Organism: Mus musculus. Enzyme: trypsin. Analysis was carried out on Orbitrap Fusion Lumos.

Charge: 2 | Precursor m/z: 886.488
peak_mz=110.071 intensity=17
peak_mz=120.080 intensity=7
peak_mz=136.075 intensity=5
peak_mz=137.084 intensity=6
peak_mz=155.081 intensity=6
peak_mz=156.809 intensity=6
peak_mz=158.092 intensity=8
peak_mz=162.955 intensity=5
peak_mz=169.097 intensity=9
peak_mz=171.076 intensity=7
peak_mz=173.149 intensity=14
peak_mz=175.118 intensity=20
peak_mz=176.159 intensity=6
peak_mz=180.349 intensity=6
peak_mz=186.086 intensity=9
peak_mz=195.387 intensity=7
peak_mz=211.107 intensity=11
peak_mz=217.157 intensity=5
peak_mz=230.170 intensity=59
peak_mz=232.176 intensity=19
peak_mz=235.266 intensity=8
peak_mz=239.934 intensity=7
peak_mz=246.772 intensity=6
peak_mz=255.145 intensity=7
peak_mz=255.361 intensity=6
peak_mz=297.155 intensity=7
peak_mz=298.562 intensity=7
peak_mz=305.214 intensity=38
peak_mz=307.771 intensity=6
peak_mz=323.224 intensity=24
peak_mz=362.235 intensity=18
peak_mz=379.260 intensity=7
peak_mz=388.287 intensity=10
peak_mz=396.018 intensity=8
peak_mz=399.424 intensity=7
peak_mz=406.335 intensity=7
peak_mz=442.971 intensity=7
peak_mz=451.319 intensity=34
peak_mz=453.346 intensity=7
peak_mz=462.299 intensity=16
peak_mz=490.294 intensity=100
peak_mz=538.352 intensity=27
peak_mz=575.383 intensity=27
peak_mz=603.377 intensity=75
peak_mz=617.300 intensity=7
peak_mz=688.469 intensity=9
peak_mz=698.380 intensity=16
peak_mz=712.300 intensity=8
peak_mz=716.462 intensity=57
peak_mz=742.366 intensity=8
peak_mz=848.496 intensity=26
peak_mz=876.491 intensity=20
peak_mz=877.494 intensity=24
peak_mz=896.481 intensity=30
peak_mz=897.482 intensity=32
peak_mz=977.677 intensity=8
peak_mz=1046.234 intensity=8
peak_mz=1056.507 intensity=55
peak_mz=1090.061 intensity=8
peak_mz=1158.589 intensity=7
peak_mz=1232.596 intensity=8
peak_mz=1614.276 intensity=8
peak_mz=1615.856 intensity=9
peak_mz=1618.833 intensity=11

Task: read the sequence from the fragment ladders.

The neutral mass of the precursor (m/z 886.488, 2+) is 1770.961 Da.

y series from the C-terminal end, starting value H2O + H+ (19.018):
y1 451.319: +432.301 = K(+304.21)
y2 538.352: +87.033 = S
y3 698.380: +160.028 = C(+57.02)
y5 896.481: +198.101 = a gap (could be P + T, in either order)
y6 1056.507: +160.026 = C(+57.02)
Whole peptide (MH+) minus the last y ion: 715.46 = an unassigned stretch

Reading the b ions from the N-terminus, with a proton (1.007) as the start:
b1 362.235: +361.228 = G with the terminal +304.21
b2 490.294: +128.059 = Q
b3 603.377: +113.083 = L/I
b4 716.462: +113.085 = L/I
b5 876.491: +160.029 = C(+57.02)

Sequence with mass gaps: (tmtpro)-GQLLC(cam)(198.101 Da)C(cam)SK(tmtpro). Leu and Ile weigh the same, so both are written L.

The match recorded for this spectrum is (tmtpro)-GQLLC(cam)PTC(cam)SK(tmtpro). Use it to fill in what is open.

- PT: calculated 198.100, observed 198.101
Calculated mass 1770.962 Da; observed 1770.961 Da.

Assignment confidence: 99%
Fragment matches:
490.294	b2
603.377	b3
716.462	b4
1056.507	y6
305.214	intact tag
451.319	y1
897.482	y5 isotope
896.481	y5
538.352	y2
575.383	a3
848.496	a5
876.491	b5
362.235	b1
462.299	a2
698.380	y3
688.469	a4